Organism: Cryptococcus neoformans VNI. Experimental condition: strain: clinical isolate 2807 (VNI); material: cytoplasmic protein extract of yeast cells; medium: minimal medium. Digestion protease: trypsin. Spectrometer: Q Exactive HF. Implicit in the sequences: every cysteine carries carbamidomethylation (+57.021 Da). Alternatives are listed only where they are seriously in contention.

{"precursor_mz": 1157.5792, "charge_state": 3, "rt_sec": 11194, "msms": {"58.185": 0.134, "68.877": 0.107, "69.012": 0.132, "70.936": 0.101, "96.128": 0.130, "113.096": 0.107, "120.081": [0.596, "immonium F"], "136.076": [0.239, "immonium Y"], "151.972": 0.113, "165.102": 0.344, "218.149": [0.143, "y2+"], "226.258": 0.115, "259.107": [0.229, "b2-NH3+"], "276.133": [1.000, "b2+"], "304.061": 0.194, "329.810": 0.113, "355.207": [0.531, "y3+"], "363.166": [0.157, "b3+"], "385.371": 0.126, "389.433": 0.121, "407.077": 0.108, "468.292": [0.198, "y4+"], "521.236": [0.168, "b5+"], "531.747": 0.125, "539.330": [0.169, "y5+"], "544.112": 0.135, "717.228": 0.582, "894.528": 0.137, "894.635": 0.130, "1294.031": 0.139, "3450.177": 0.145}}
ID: FQSSAVM(+15.99)ALQEASEAYLVSLFEDTNLAAIHAK
Certainty: 0.60
Close rivals: -
Observed mass: 3469.716 Da